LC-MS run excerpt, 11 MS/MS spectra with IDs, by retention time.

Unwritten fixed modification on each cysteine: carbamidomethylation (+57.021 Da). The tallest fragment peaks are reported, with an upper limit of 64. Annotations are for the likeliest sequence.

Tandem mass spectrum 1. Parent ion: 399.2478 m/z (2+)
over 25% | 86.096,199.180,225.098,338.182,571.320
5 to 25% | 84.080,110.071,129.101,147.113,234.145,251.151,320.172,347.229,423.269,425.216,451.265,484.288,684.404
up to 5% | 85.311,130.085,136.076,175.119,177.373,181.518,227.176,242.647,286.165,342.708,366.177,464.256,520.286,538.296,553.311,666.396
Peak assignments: 86.096 imm. L/I | 338.182 LSH internal | 199.180 a(2) | 571.320 y(5) | 225.098 SH internal | 684.404 y(6) | 347.229 y(3) | 110.071 imm. H | 84.080 imm. K-NH3 | 484.288 y(4) | 320.172 LSH-H2O internal | 234.145 y(2) | 251.151 HL internal | 147.113 y(1) | 129.101 y(1)-H2O | 451.265 b(4) | 425.216 SHLS internal | 423.269 a(4) | 666.396 y(6)-H2O | 553.311 y(5)-H2O | 227.176 b(2) | 342.708 y(6)²⁺ | 130.085 y(1)-NH3 | 286.165 y(5)²⁺ | 242.647 y(4)²⁺
Putative peptide: LLSHLSK
Confidence: high
Modifications: none; Chemical formula: C36H64N10O10; Intensity explained: 94%; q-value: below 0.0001; Species: Toxoplasma gondii; Measured neutral mass: 796.481 Da

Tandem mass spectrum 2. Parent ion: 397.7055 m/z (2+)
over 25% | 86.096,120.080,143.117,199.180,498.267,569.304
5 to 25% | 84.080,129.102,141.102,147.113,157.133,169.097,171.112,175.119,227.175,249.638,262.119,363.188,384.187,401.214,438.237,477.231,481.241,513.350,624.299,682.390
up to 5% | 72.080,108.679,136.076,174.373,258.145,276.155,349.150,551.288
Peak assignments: 86.096 imm. L/I | 143.117 a(2) | 120.080 imm. F | 624.299 y(5) | 363.188 y(3) | 147.113 y(1) | 477.231 y(4) | 129.102 y(1)-H2O | 262.119 FN internal | 84.080 imm. K-NH3 | 171.112 b(2) | 276.155 y(2) | 349.150 FNS internal | 258.145 y(2)-H2O
Putative peptide: GLFNSEK
Confidence: high
Modifications: none; Chemical formula: C35H55N9O12; Intensity explained: 47%; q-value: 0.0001; Species: Toxoplasma gondii; Measured neutral mass: 793.396 Da

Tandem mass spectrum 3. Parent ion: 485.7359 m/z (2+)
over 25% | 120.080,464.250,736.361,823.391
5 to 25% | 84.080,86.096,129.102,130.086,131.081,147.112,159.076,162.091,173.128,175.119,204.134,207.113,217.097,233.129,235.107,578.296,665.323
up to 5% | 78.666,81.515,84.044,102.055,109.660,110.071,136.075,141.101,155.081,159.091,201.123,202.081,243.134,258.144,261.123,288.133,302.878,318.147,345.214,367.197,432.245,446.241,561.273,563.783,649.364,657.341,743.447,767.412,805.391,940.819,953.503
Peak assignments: 120.080 imm. F | 823.391 y(8) | 464.250 y(4) | 736.361 y(7) | 207.113 a(2) | 129.102 y(1)-H2O | 665.323 y(6) | 217.097 b(2)-H2O | 235.107 b(2) | 84.080 imm. K-NH3 | 204.134 y(2) | 147.112 y(1) | 578.296 y(5) | 233.129 PY-CO internal | 130.086 y(1)-NH3 | 131.081 SA-CO internal | 159.076 SA internal | 136.075 imm. Y | 367.197 y(3) | 288.133 b(3)-H2O | 318.147 PYG internal | 446.241 y(4)-H2O | 261.123 PY internal | 202.081 SN internal
Putative peptide: FSASNPYGK
Confidence: high
Modifications: none; Chemical formula: C44H63N11O14; Intensity explained: 77%; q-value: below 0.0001; Species: Toxoplasma gondii; Measured neutral mass: 969.457 Da

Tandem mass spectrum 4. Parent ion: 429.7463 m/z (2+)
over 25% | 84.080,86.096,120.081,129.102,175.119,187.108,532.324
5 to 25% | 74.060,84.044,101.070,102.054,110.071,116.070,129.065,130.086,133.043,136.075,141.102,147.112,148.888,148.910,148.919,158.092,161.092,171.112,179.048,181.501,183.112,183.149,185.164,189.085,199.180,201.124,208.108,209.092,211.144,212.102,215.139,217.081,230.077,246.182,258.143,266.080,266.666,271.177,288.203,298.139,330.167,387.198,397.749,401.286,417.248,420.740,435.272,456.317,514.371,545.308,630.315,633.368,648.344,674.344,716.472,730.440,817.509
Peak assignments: 86.096 imm. L/I | 175.119 y(1) | 120.081 imm. F | 532.324 y(4) | 420.740 p-H2O²⁺ | 74.060 imm. T | 84.044 imm. Q-NH3 | 288.203 y(2) | 101.070 a(1) | 633.368 y(5) | 208.108 b(2)-H2O | 435.272 y(3) | 271.177 y(2)-NH3 | 266.666 y(4)²⁺ | 158.092 y(1)-NH3 | 209.092 b(2)-NH3
Putative peptide: QPTPFLR
Confidence: high
Modifications: none; Chemical formula: C40H63N11O10; Intensity explained: 39%; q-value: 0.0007; Species: Toxoplasma gondii; Measured neutral mass: 857.478 Da

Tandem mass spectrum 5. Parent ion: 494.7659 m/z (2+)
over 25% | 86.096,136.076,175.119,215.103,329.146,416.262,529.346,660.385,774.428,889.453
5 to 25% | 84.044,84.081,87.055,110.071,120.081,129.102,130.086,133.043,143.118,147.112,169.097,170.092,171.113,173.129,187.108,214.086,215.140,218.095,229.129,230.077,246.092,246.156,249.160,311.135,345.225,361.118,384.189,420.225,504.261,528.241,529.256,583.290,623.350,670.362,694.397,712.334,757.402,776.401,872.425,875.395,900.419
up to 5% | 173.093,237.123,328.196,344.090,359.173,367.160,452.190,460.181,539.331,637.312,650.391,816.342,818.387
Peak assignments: 529.346 y(5) | 416.262 y(4) | 774.428 y(7) | 889.453 y(8) | 86.096 imm. L/I | 329.146 b(3) | 660.385 y(6) | 175.119 y(1) | 215.103 b(2) | 187.108 a(2) | 345.225 y(3) | 143.118 AV-CO internal | 872.425 y(8)-NH3 | 246.156 y(2) | 87.055 imm. N | 171.113 AV internal | 230.077 DN internal | 218.095 NM-CO internal | 757.402 y(7)-NH3 | 246.092 NM internal | 229.129 y(2)-NH3 | 361.118 DNM internal | 311.135 b(3)-H2O | 328.196 y(3)-NH3 | 359.173 NML internal
Putative peptide: VDNMLAVAR
Confidence: high
Modifications: none; Chemical formula: C41H73N13O13S; Intensity explained: 68%; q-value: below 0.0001; Species: Toxoplasma gondii; Measured neutral mass: 987.517 Da

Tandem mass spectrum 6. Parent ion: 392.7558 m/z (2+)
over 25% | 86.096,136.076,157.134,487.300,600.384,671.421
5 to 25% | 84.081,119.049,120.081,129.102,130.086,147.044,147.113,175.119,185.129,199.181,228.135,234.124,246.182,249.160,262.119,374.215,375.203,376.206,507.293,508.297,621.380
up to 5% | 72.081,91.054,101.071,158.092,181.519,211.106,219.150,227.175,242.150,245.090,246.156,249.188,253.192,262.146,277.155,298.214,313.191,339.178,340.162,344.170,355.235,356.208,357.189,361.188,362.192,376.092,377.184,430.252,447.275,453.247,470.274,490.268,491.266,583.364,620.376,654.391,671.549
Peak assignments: 86.096 imm. L/I | 600.384 y(5) | 671.421 y(6) | 487.300 y(4) | 157.134 a(2) | 185.129 b(2) | 374.215 y(3) | 175.119 y(1) | 199.181 LL-CO internal | 357.189 y(3)-NH3 | 246.156 y(2) | 242.150 LQ internal | 298.214 b(3) | 158.092 y(1)-NH3 | 355.235 LLQ internal | 101.071 imm. Q | 470.274 y(4)-NH3 | 227.175 LL internal | 654.391 y(6)-NH3
Putative peptide: LALLQAR
Confidence: high
Modifications: none; Chemical formula: C35H65N11O9; Intensity explained: 53%; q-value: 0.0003; Species: Toxoplasma gondii; Measured neutral mass: 783.497 Da

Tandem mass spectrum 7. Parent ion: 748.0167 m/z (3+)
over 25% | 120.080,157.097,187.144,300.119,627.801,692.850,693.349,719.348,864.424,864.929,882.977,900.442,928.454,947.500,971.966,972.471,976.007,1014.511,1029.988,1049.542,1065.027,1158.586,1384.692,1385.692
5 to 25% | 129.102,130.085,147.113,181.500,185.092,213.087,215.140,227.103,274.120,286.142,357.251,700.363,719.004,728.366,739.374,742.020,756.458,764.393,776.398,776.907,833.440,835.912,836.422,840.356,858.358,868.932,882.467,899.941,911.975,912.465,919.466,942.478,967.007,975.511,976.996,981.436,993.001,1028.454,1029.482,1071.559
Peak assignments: 864.929 y(17)²⁺ M+1 | 1385.692 y(12) M+1 | 693.349 y(12)²⁺ M+1 | 692.850 y(12)²⁺ | 1384.692 y(12) | 864.424 y(17)²⁺ | 972.471 y(20)²⁺ M+1 | 300.119 b(3) | 971.966 y(20)²⁺ | 1029.988 y(21)²⁺ M+1 | 1158.586 y(10) | 928.454 y(19)²⁺ | 157.097 a(2) | 900.442 y(18)²⁺ M+1 | 1029.482 y(21)²⁺ | 899.941 y(18)²⁺ | 742.020 p-H2O³⁺ | 728.366 y(13)²⁺ | 147.113 y(1) | 719.004 y(22)³⁺ | 858.358 b(11) | 130.085 y(1)-NH3 | 129.102 y(1)-H2O | 840.356 b(11)-H2O | 185.092 b(2) | 756.458 y(6) | 357.251 y(3) | 835.912 y(16)²⁺ | 1071.559 y(9)
Putative peptide: SPDSGAGGSAAPESGEEGRWPLK
Confidence: high
Modifications: none; Chemical formula: C94H144N28O36; Intensity explained: 51%; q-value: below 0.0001; Species: Toxoplasma gondii; Measured neutral mass: 2241.028 Da

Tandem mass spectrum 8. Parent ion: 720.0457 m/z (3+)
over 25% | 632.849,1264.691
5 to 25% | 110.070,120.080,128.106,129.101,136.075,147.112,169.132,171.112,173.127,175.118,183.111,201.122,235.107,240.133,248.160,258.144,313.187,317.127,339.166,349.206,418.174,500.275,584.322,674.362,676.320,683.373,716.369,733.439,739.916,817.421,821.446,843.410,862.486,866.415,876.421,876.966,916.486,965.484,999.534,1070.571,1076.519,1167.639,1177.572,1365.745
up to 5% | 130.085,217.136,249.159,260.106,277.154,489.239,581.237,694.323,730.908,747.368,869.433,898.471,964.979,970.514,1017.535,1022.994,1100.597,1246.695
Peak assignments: 632.849 y(12)²⁺ | 1264.691 y(12) | 240.133 b(3)-H2O | 683.373 y(13)²⁺ | 1167.639 y(11) | 129.101 y(1)-H2O | 173.127 a(2) | 1365.745 y(13) | 821.446 y(15)²⁺ | 584.322 y(11)²⁺ | 201.122 b(2) | 876.421 b(8)-H2O | 258.144 b(3) | 147.112 y(1) | 862.486 y(8) | 999.534 y(9) | 500.275 y(9)²⁺ | 349.206 y(3) | 317.127 GMQ internal | 136.075 imm. Y | 876.966 y(16)-NH3²⁺ | 733.439 y(7) | 248.160 y(2) | 418.174 TGMQ internal | 110.070 imm. H | 1070.571 y(10) | 674.362 y(13)-H2O²⁺ | 183.111 b(2)-H2O | 739.916 y(14)²⁺ | 130.085 y(1)-NH3 | 249.159 YL-CO internal | 277.154 YL internal | 730.908 y(14)-H2O²⁺ | 970.514 y(18)-H2O²⁺ | 1246.695 y(12)-H2O | 260.106 MQ internal
Putative peptide: VTGMQYLTPPAHEALTVTTK
Confidence: high
Modifications: none; Chemical formula: C96H156N24O30S; Intensity explained: 72%; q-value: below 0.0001; Species: Toxoplasma gondii; Measured neutral mass: 2157.115 Da

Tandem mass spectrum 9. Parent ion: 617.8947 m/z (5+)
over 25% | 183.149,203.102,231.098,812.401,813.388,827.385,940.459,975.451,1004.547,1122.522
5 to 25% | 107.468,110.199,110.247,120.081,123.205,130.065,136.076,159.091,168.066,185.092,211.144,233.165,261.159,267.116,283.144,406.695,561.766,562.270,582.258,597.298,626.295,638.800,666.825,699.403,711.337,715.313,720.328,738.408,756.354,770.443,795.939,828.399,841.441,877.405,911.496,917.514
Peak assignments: 812.401 y(7) | 975.451 y(8) | 1122.522 y(9) | 597.298 y(5) | 120.081 imm. F | 159.091 imm. W | 715.313 b(7) | 877.405 b(15)²⁺ | 136.076 imm. Y | 720.328 b(13)²⁺ | 562.270 y(9)²⁺ M+1 | 638.800 b(12)²⁺ | 666.825 y(11)²⁺ | 711.337 y(6) | 406.695 y(7)²⁺ | 561.766 y(9)²⁺ | 626.295 PDHIY internal | 582.258 b(11)²⁺
Putative peptide: DKQDGGNVPDHIYWQPLFYTNPHSEK
Confidence: fairly high
Modifications: none; Chemical formula: C140H197N37O43; Intensity explained: 37%; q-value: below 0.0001; Species: Toxoplasma gondii; Measured neutral mass: 3084.437 Da
Probable co-eluting peptide: TESFALYIYK (2+, m/z 617.82): 231.098 b(2) | 699.403 y(5) | 770.443 y(6) | 917.514 y(7) | 1004.547 y(8)

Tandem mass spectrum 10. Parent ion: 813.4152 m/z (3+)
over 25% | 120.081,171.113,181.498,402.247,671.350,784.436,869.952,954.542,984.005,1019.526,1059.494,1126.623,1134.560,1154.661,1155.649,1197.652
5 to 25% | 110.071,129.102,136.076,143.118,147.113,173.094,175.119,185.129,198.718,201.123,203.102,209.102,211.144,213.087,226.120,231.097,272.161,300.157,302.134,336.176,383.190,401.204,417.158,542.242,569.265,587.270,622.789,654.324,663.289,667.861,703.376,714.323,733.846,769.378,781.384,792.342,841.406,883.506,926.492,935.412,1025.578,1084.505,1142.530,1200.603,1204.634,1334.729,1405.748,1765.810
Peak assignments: 671.350 y(7) | 1019.526 y(21)²⁺ | 784.436 y(8) | 1126.623 y(12) | 1197.652 y(13) | 402.247 y(4) | 1134.560 y(23)²⁺ | 954.542 y(10) | 120.081 imm. F | 984.005 y(20)²⁺ | 869.952 y(18)²⁺ | 171.113 b(2) | 883.506 y(9) | 1025.578 y(11) | 1334.729 y(14) | 231.097 TE internal | 175.119 y(1) | 926.492 y(19)²⁺ | 336.176 y(7)²⁺ | 110.071 imm. H | 143.118 a(2) | 667.861 y(14)²⁺ | 383.190 b(4)-H2O | 569.265 b(6)-H2O | 1405.748 y(15) | 401.204 b(4) | 769.378 b(16)-H2O²⁺ | 173.094 AT internal | 654.324 y(7)-NH3 | 587.270 b(6) | 733.846 b(15)-H2O²⁺ | 272.161 b(3) | 703.376 y(15)²⁺ | 213.087 TE-H2O internal | 209.102 AH internal | 211.144 LP internal | 300.157 ADL internal | 203.102 TE-CO internal | 302.134 ATE internal
Putative peptide: VATEADLFADAHATAAVLPGDGGIR
Confidence: high
Modifications: none; Chemical formula: C106H168N30O36; Intensity explained: 68%; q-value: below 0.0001; Species: Toxoplasma gondii; Measured neutral mass: 2437.224 Da

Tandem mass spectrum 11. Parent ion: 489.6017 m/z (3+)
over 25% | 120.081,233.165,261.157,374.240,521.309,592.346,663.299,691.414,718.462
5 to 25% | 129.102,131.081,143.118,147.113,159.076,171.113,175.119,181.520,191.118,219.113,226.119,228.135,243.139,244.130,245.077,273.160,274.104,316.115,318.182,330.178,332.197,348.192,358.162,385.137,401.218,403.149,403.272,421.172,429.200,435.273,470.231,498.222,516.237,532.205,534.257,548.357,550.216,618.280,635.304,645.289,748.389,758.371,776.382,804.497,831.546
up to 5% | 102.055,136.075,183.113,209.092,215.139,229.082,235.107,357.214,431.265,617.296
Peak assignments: 592.346 y(5) | 261.157 b(2) | 120.081 imm. F | 233.165 a(2) | 691.414 y(6) | 521.309 y(4) | 374.240 y(3) | 663.299 b(6) | 318.182 VAF internal | 219.113 AF internal | 645.289 b(6)-H2O | 403.149 SADE internal | 129.102 y(1)-H2O | 244.130 y(2)-NH3 | 245.077 DE internal | 635.304 a(6) | 191.118 AF-CO internal | 274.104 SAD internal | 534.257 b(5) | 421.172 FSAD internal | 358.162 DEI internal | 776.382 b(7) | 147.113 y(1) | 171.113 VA internal | 332.197 AFI internal | 143.118 VA-CO internal | 804.497 y(7) | 758.371 b(7)-H2O | 401.218 b(4)-H2O | 228.135 IN internal | 159.076 SA internal | 316.115 ADE internal | 748.389 a(7) | 131.081 y(2)²⁺ | 330.178 b(3)-H2O | 348.192 b(3) | 429.200 ADEI internal | 431.265 IVAF internal | 102.055 imm. E | 235.107 FS internal | 357.214 y(3)-NH3
Putative peptide: IFSADEIVAFINK
Confidence: high
Modifications: none; Chemical formula: C69H107N15O20; Intensity explained: 76%; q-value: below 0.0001; Species: Toxoplasma gondii; Measured neutral mass: 1465.783 Da

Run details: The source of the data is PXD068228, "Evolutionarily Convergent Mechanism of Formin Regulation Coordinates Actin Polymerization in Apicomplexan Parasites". The sample was taken from Toxoplasma gondii ME49. Recorded for this sample: strain: ME49; extract: in-gel tryptic digest. Digestion of the proteins employed trypsin. The mass spectrometer used for acquisition was Orbitrap Eclipse.